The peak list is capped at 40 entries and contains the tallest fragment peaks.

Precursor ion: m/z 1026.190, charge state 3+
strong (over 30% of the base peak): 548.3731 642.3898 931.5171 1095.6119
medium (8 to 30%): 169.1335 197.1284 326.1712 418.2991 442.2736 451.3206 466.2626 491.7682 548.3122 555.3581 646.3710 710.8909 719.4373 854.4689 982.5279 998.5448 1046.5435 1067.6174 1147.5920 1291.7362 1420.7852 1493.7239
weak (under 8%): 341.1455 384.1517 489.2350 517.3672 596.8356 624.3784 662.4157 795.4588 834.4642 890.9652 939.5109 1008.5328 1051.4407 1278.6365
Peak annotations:
451.3206	y1+
548.3731	y2+
662.4157	y3+
719.4373	y4+
834.4642	y5+
931.5171	y6+
466.2626	y6++
1046.5435	y7+
1147.5920	y8+
1278.6365	y9+
1493.7239	y12+
442.2736	b1+
555.3581	b2+
642.3898	b3+
854.4689	b5+
982.5279	b6+
491.7682	b6++
1095.6119	b7+
548.3122	b7++
596.8356	b8++
1291.7362	b9+
646.3710	b9++
1420.7852	b10+
710.8909	b10++
624.3784	b3-H2O+
890.9652	b14-H2O++
1067.6174	a7+
169.1335	int PV-CO
197.1284	int PV
326.1712	int PVE
341.1455	int PDQ
384.1517	int PDGN
489.2350	int PVEY
Matches:
  (+304.21)-HISPDQLPVEYGGTMTDPDGNPK(+304.21), high
Calculated mass: 3075.5468 Da
Intensity explained: 92%
Backbone bonds with an ion: 19 of 22
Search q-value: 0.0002
From protein: SEC14-like protein 2 (Sec14l2, Q99J08)
Position in protein: 231-253
Protein's organism: Mus musculus
Precursor neutral mass: 3075.548 Da
Residues whose order the peaks leave open: P4-D5, G12-T14

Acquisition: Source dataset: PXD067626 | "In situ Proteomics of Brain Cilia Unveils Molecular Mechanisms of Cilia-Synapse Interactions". Biological source: Mus musculus. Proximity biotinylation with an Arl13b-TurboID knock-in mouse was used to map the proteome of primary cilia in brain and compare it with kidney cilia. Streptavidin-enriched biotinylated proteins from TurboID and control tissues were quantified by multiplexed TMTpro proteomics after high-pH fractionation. Experimental condition: extract: streptavidin-enriched biotinylated proteins; fraction: fraction 5. Enzyme used for proteolysis: trypsin. For these spectra the fragmentation method was HCD.